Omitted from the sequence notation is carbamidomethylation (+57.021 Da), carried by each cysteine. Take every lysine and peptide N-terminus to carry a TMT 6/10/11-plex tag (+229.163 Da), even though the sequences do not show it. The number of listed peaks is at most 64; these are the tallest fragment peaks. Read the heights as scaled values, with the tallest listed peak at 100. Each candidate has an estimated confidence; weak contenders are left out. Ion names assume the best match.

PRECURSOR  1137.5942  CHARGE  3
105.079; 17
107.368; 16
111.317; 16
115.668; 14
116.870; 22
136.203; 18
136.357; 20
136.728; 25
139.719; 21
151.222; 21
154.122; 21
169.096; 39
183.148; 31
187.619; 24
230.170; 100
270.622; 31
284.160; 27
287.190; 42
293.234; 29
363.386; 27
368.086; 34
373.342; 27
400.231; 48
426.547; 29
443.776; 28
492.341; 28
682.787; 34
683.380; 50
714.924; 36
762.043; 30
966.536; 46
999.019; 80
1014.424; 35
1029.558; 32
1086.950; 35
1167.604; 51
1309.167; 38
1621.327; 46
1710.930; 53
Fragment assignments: 400.231: y4, 683.380: y7, 966.536: y10, 1167.604: y13, 1710.930: y16, 287.190: b1, 1029.558: b18 2+, 284.160: int P[+15.9949]GL, 230.170: intact tag
Call: GP[+15.9949]AGPIGPP[+15.9949]GPAGQP[+15.9949]GDKGEGGSP[+15.9949]GLP[+15.9949]GIAGPR
Match confidence: very low, 10%
Other contenders: GPAGP[+15.9949]IGPP[+15.9949]GPAGQP[+15.9949]GDKGEGGSP[+15.9949]GLP[+15.9949]GIAGPR (very low, 10%); GPAGPIGP[+15.9949]P[+15.9949]GPAGQP[+15.9949]GDKGEGGSP[+15.9949]GLP[+15.9949]GIAGPR (very low, 10%); GPAGPIGPP[+15.9949]GP[+15.9949]AGQP[+15.9949]GDKGEGGSP[+15.9949]GLP[+15.9949]GIAGPR (very low, 5%); anything else (moderate, 65%)
Neutral mass: 3409.761 Da

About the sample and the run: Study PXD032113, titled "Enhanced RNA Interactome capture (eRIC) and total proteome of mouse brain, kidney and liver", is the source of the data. The sample originates from Mus musculus. Sample conditions: strain: C57BL/6J; genotype: wild type. Digestion was done with trypsin. For these measurements the instrument was Orbitrap Fusion Lumos.